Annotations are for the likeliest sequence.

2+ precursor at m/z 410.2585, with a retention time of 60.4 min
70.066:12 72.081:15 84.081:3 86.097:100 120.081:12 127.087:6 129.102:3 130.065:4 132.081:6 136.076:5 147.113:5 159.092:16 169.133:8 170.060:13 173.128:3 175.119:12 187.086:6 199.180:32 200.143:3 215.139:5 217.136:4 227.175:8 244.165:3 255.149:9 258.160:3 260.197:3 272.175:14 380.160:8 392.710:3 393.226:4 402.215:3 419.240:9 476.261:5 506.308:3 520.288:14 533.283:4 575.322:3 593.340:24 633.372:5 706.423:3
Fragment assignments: immonium L/I (86.097); immonium F (120.081); y(1) (175.119); a(2) (199.180); b(2) (227.175); y(3) (393.226); y(4) (506.308); y(5) (593.340); y(6) (706.423)
First choice: LLSIAFR
Confidence in the match: secure
Mods: none
Elemental formula: C39H66N10O9
Monoisotopic mass: 818.5014 Da
Matched intensity: 50%
Backbone bonds with an ion: 5 of 6
Measured neutral mass: 818.502 Da
Stretches of unproven order: A5-F6

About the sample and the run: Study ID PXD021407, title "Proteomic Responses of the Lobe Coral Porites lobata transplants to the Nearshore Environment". Taxon: Porites lobata. Sample conditions: material: coral fragment; extract: host S9 post-mitochondrial protein fraction, tryptic digest. For digestion, trypsin was used. Instrument and fragmentation method: Q Exactive, HCD.